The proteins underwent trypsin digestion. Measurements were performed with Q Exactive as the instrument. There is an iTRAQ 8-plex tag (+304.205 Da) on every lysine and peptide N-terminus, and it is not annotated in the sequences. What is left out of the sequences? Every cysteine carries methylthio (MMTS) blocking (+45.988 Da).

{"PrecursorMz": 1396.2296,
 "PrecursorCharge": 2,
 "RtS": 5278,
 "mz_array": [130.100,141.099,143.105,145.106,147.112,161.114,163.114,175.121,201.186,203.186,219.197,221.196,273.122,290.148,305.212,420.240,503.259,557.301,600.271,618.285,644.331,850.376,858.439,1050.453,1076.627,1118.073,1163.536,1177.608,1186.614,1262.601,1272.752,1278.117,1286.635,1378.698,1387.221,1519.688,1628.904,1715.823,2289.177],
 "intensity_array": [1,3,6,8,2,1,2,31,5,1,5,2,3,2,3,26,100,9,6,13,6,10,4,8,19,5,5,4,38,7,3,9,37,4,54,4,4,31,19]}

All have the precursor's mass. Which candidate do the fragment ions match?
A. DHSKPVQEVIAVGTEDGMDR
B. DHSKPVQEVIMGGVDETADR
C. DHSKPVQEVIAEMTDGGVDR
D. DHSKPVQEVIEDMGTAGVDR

It's C: DHSKPVQEVIAEMTDGGVDR. Matched ions (b and y): 15 for A, 15 for B, 19 for C and 15 for D.

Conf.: secure, 99%
Peak annotations: 175.12 -> y1, 290.15 -> y2, 503.26 -> y5, 618.29 -> y6, 850.38 -> y8, 1050.45 -> y10, 1163.54 -> y11, 1262.60 -> y12, 1519.69 -> y14, 1715.82 -> y16, 1118.07 -> y18++, 1186.61 -> y19++, 420.24 -> b1, 557.30 -> b2, 644.33 -> b3, 1076.63 -> b4, 1272.75 -> b6, 1628.90 -> b9, 2289.18 -> b15, 273.12 -> y2-NH3, 600.27 -> y6-H2O, 1177.61 -> y19-H2O++, 1387.22 -> parent-H2O++, 305.21 -> whole tag